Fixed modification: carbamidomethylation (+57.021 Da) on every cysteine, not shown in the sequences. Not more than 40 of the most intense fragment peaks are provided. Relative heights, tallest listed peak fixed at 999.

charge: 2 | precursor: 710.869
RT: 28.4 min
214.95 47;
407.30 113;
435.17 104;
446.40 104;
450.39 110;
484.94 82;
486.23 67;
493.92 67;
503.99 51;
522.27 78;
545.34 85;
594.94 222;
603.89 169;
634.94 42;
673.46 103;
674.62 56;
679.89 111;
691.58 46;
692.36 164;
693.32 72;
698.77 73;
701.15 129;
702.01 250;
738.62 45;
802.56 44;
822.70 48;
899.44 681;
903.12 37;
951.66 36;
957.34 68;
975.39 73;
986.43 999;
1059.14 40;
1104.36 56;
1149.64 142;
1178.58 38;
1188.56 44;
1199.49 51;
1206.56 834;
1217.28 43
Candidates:
- TLGYSPQEVELGK (99%)
Modifications: none
Monoisotopic mass: 1419.7246 Da
Matched intensity: 78%
Measured neutral mass: 1419.723 Da
Peak assignments: 214.95: b2, 407.30: a4, 435.17: b4, 446.40: y4, 450.39: y8 2+, 484.94: y9-H2O 2+, 493.92: y9 2+, 522.27: b5, 545.34: y5, 594.94: y11-H2O 2+, 603.89: y11 2+, 702.01: precursor-H2O 2+, 899.44: y8, 957.34: b9-H2O, 975.39: b9, 986.43: y9, 1104.36: b10, 1149.64: y10, 1188.56: y11-H2O, 1199.49: b11-H2O, 1206.56: y11

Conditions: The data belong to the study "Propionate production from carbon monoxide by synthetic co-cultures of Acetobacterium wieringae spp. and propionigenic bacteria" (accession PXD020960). The study covers Acetobacterium wieringae and Anaerotignum neopropionicum DSM 3847. Sample conditions: strain: Acetobacterium wieringae strain JM + Anaerotignum neopropionicum DSM 3847; material: cell pellet; treatment: carbon monoxide with 20 mM acetate; medium: basal medium with 1 mM formate, 0.1 g/L yeast extract, 20 mM acetate, CO/N2/CO2 (50:30:20) headspace; time: day 15; extract: SDS lysate, in-gel trypsin digest; fraction: gel slice 3. Protein digestion was performed with trypsin. Mass spectrometer: LTQ Orbitrap. Fragmentation method: CID. Expect fragment mass errors of up to 0.5 m/z.